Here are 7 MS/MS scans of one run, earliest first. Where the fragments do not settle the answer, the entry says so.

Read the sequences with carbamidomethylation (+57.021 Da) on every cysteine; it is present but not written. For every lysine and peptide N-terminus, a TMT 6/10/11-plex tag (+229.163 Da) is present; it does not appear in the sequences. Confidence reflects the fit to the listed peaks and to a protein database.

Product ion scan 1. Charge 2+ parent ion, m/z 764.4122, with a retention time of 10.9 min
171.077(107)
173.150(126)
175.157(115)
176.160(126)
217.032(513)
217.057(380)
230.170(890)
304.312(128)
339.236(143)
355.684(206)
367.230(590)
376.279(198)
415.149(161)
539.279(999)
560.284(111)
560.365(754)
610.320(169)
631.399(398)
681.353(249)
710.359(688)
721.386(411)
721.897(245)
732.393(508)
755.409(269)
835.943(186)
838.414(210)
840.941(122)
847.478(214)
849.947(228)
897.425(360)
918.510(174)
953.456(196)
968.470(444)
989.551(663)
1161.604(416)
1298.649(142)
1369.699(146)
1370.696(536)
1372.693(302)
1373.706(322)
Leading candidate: HGDAASEAPSK
P(correct): 0.99
Alternative assignments: none close
Formula: C59[13C]8H108N16[15N]2O22
Mass error: +0.2 ppm
Matched intensity: 53%
Order taken from the database: G2-D3, S6-E7, P9-S10
Peak identities: 376.279 -> y1 +K, 560.365 -> y3 +PS, 631.399 -> y4 +A, 847.478 -> y6 +SE, 918.510 -> y7 +A, 989.551 -> y8 +A, 1161.604 -> y10 +GD, 367.230 -> b1 +H, 539.279 -> b3 +GD, 610.320 -> b4 +A, 681.353 -> b5 +A, 897.425 -> b7 +SE, 968.470 -> b8 +A, 339.236 -> a1, 755.409 -> precursor-H2O^2, 230.170 -> whole tag

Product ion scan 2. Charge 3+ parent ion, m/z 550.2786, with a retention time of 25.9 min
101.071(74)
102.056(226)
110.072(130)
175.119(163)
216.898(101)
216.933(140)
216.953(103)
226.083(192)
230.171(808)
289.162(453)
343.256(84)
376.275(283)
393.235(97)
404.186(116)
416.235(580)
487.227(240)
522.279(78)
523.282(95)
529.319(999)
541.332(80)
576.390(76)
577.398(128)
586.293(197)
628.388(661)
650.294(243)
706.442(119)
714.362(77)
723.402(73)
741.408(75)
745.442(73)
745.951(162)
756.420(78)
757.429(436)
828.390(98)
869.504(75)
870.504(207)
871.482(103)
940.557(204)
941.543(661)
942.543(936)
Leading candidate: ADIVENQVM(ox)DNR
P(correct): 0.99
Alternative assignments: none close
Formula: C64[13C]4H114N19[15N]O25S
Mass error: +3.1 ppm
Matched intensity: 54%
Order taken from the database: A1-D2, V8-M9
Peak identities: 175.119 -> y1 +R, 289.162 -> y2 +N, 404.186 -> y3 +D, 650.294 -> y5 +VM(ox), 416.235 -> b2 +AD, 529.319 -> b3 +I, 628.388 -> b4 +V, 757.429 -> b5 +E, 871.482 -> b6 +N, 487.227 -> y4-CH4SO, 586.293 -> y5-CH4SO, 101.071 -> imm(Q), 102.056 -> imm(E), 230.171 -> whole tag

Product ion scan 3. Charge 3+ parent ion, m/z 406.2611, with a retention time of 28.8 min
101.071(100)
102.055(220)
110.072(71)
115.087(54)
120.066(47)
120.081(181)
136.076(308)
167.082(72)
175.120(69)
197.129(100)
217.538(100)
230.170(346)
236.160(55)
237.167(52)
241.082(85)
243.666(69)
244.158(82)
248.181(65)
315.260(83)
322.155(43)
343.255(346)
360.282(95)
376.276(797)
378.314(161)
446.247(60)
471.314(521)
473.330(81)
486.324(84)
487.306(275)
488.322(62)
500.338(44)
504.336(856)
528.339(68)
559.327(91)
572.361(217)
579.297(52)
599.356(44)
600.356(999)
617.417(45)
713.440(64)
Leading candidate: DLAALQK
P(correct): 0.35
Alternative assignments: AAVELAGK, probability 0.25
Peak identities, taking the likeliest candidate: 376.276 -> y1 +K, 504.336 -> y2 +Q, 617.417 -> y3 +L, 600.356 -> b4, 713.440 -> b5 +L, 486.324 -> y2-H2O, 487.306 -> y2-NH3, 244.158 -> y2-NH3^2, 572.361 -> a4, 101.071 -> imm(Q), 230.170 -> whole tag

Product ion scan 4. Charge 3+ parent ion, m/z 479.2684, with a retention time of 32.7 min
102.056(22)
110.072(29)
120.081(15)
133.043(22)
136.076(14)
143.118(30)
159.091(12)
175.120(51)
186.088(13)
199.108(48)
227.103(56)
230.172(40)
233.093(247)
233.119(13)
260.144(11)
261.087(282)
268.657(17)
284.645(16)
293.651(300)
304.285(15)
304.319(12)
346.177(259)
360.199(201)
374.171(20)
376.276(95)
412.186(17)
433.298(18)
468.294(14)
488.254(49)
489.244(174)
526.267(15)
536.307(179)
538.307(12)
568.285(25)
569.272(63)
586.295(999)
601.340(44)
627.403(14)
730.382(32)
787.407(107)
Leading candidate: EELEGICK
P(correct): 0.90
Alternative assignments: none close
Formula: C56[13C]8H108N12[15N]2O20S
Mass error: +2.8 ppm
Matched intensity: 17%
Order taken from the database: E1-E2
Peak identities: 376.276 -> y1 +K, 536.307 -> y2 +C, 268.657 -> y2^2, 488.254 -> b2 +EE, 601.340 -> b3 +L, 730.382 -> b4 +E, 787.407 -> b5 +G, 260.144 -> y2-NH3^2, 102.056 -> imm(E), 133.043 -> imm(C(cam)), 230.172 -> whole tag

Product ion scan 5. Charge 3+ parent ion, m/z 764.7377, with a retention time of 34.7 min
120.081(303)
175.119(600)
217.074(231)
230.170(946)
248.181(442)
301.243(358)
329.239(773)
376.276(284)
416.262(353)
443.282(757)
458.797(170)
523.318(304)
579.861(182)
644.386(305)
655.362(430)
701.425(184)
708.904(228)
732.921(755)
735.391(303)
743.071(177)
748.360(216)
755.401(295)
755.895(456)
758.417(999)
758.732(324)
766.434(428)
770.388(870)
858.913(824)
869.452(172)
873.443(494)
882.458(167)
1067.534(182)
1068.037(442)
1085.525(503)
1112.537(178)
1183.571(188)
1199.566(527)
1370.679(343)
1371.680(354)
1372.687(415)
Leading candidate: SKIEELEEQCGEINR
P(correct): 0.90
Alternative assignments: none close
Formula: C90[13C]8H164N24[15N]2O34S
Mass error: +3.5 ppm
Matched intensity: 19%
Order taken from the database: S1-E4, Q9-N14
Peak identities: 175.119 -> y1 +R, 458.797 -> b4^2, 523.318 -> b5^2 +E, 579.861 -> b6^2 +L, 644.386 -> b7^2 +E, 708.904 -> b8^2 +E, 758.732 -> precursor-H2O^3, 230.170 -> whole tag
Likely co-fragmented peptide: VNPDDVGGEALGR (2+, m/z 764.40): 416.262 -> y4, 443.282 -> b2, 655.362 -> b4, 758.417 -> y8, 770.388 -> b5, 869.452 -> b6, 873.443 -> y9, 1085.525 -> y11, 1112.537 -> b9, 1199.566 -> y12

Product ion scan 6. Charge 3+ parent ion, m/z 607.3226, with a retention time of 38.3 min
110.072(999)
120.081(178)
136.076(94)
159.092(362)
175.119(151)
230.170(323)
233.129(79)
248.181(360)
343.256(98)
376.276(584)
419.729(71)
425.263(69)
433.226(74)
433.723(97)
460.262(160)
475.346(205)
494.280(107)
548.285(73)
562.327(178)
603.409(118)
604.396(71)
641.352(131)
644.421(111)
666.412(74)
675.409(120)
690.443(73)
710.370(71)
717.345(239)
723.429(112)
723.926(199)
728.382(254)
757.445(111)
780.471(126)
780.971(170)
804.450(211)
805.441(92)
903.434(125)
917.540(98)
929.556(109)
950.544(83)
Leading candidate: ETPCWIEIHLHR
P(correct): 0.99
Alternative assignments: none close
Formula: C79[13C]4H127N22[15N]O21S
Mass error: +3.2 ppm
Matched intensity: 44%
Order taken from the database: E1-T2, P3-C4, L10-H11
Peak identities: 175.119 -> y1 +R, 425.263 -> y3 +LH, 562.327 -> y4 +H, 675.409 -> y5 +I, 804.450 -> y6 +E, 917.540 -> y7 +I, 460.262 -> b2 +ET, 717.345 -> b4 +PC, 903.434 -> b5 +W, 110.072 -> imm(H), 159.092 -> imm(W), 230.170 -> whole tag

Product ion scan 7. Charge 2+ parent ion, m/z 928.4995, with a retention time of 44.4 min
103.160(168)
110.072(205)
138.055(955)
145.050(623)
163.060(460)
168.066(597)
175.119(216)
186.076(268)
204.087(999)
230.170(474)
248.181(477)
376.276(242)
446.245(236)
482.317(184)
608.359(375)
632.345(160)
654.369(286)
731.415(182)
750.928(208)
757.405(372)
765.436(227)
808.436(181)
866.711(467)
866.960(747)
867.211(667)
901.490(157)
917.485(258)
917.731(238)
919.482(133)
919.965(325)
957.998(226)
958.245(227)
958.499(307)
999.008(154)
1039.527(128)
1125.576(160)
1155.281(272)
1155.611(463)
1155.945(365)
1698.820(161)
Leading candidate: TDSVVWLGDLQTHR
P(correct): 0.90
Alternative assignments: none close
Formula: C79[13C]4H131N22[15N]O25
Mass error: +2.9 ppm
Matched intensity: 16%
Order taken from the database: T1-D2, S3-V4, L7-D9, L10-H13
Peak identities: 175.119 -> y1 +R, 654.369 -> y5, 1125.576 -> y9, 446.245 -> b2 +TD, 632.345 -> b4 +SV, 731.415 -> b5 +V, 917.485 -> b6 +W, 110.072 -> imm(H), 230.170 -> whole tag

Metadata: Species: Rattus norvegicus. For digestion, trypsin was used. Acquisition: HCD on Q Exactive HF.